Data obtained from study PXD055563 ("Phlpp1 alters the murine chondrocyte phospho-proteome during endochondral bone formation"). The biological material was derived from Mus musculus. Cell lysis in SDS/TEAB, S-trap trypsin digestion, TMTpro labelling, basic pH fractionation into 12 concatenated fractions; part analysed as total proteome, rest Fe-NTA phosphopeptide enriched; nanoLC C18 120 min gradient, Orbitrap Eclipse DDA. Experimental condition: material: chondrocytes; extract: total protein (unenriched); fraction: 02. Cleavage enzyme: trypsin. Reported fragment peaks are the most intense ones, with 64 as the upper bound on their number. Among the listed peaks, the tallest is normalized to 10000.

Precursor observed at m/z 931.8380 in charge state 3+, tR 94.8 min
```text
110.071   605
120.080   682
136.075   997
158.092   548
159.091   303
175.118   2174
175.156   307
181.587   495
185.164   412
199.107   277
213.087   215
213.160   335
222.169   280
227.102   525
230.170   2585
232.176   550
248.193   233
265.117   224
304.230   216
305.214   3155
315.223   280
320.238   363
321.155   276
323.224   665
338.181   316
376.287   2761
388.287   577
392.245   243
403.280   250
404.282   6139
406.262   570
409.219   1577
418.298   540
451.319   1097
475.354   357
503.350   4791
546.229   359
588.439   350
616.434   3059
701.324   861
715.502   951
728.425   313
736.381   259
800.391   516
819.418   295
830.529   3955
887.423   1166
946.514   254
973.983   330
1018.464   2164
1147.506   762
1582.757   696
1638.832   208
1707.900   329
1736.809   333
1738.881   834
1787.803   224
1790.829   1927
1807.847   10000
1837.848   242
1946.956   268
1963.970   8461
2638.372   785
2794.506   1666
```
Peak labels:
y(1) +R	175.118
y(2) +Y	338.181
y(3) +A	409.219
y(5) +YE	701.324
y(6) +V	800.391
y(7) +S	887.423
y(8) +M	1018.464
y(9) +E	1147.506
y(14)	1963.970
b(1) +(+304.21)-V	404.282
b(2) +V	503.350
b(3) +I	616.434
b(4) +V	715.502
b(5) +D	830.529
y(1)-NH3	158.092
y(2)-NH3	321.155
y(14)-NH3	1946.956
y(14)-NH3(2+)	973.983
a(1)	376.287
a(2)	475.354
a(3)	588.439
int VI-CO	185.164
int PE-CO	199.107
int DP	213.087
int VI	213.160
int PE	227.102
int PETGK(+304.21)E	946.514
imm. Y	136.075
tag ion	305.214
Rank 1: (+304.21)-VVIVDPETGK(+304.21)EMSVYEAYR, probability 99%
Formula: C113[13C]14H203N25[15N]4O38S
Monoisotopic mass: 2792.4916 Da
Precursor error: +0.2 ppm
Share of listed intensity explained: 62%
Bonds covered: 13 of 18
Source protein: Plectin (Plec, Q9QXS1)
Residues: 4285-4303
Neutral mass: 2792.492 Da
Residues the ladder does not order: P6-K10, Y15-E16